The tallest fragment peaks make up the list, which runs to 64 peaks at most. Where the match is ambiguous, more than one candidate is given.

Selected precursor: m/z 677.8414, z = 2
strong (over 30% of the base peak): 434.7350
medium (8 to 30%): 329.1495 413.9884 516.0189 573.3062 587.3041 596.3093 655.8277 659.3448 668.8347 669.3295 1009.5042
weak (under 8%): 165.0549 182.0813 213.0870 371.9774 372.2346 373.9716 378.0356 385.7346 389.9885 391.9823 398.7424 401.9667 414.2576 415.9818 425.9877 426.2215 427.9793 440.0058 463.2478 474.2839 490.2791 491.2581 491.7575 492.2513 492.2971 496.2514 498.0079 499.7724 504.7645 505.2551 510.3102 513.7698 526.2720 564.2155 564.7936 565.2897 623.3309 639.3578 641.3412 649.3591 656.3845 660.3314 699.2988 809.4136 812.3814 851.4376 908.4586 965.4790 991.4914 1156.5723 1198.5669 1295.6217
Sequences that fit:
- RTRELPDGTFY	confident, 99%
Chemical formula: C60H91N17O19 | Calculated monoisotopic mass: 1353.6677 Da | Error: +0.4 ppm | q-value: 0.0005 | Protein: Endoribonuclease Dicer (DICER1, Q9UPY3) | Location: 654-664 | Organism: Homo sapiens
Assigned peaks: 434.74: b7^2 | 669.33: precursor-NH3^2 | 668.83: precursor-H2O^2 | 587.30: b10^2 | 1009.50: b9-NH3 | 329.15: y2 | 639.36: b5-NH3 | 699.30: y6 | 513.77: b9^2 | 182.08: y1 | 426.22: b7-NH3^2 | 812.38: y7 | 414.26: b3 | 851.44: b7-NH3 | 463.25: b8^2 | 908.46: b8-NH3 | 504.76: b9-H2O^2 | 1156.57: b10-NH3 | 526.27: b4-NH3 | 213.09: internal PD | 505.26: b9-NH3^2 | 1198.57: y10 | 656.38: b5

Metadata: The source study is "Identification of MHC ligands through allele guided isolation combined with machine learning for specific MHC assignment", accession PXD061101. Organism: Homo sapiens. Recorded for this sample: strain: LP-1; material: cell line MHC class I immunopeptides; extract: 35% acetonitrile C18 elution. Protease digestion: not performed. The spectra come from Q Exactive, and fragmentation was by HCD.